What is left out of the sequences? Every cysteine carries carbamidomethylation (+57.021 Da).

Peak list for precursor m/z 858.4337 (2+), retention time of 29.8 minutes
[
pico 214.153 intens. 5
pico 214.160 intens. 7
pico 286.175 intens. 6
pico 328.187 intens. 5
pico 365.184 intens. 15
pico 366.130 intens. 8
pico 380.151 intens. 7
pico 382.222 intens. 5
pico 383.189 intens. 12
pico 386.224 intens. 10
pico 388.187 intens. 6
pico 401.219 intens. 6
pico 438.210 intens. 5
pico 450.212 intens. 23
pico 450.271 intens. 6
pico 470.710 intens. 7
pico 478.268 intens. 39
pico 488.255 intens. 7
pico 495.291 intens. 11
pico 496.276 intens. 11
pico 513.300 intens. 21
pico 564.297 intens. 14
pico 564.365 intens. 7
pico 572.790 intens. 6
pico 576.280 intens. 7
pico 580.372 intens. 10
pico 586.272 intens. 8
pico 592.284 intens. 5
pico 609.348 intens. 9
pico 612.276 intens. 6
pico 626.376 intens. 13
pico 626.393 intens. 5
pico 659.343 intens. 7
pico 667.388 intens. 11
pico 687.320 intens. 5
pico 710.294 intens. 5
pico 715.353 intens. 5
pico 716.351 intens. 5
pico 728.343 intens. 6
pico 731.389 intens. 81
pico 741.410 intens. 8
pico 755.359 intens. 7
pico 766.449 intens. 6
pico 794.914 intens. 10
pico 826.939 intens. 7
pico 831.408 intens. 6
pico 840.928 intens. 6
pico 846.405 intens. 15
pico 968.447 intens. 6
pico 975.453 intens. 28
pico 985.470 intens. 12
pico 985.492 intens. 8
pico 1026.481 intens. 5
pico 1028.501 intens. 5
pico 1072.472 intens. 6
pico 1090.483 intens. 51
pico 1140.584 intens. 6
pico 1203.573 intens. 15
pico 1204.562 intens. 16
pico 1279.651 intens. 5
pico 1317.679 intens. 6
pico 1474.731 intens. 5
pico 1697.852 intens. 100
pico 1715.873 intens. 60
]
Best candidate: QLGTLLDEDPAIM(+15.99)QR 0.99
Mods: oxidation on M13; Molecular formula: C72H122N20O26S; Calculated mass: 1714.8560 Da; Residues whose order the peaks leave open: Q1-L2, G3-L5, P10-I12, M13-R15
Annotation:
ion	m/z
a2	214.153
b4-NH3	383.189
y3	450.212
b5-H2O	495.291
b5-NH3	496.276
b5	513.300
b6	626.393
y6-CH4SO	667.388
y6	731.389
b7	741.410
y7	846.405
b9-NH3	968.447
y8	975.453
b9	985.492
y9-CH4SO	1026.481
y9-H2O	1072.472
y9	1090.483
y10	1203.573
y13	1474.731
p	1715.873

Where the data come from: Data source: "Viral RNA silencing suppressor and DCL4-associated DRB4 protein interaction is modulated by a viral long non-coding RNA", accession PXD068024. Sampled organism(s): Nicotiana benthamiana. Peptides were generated by digestion with trypsin.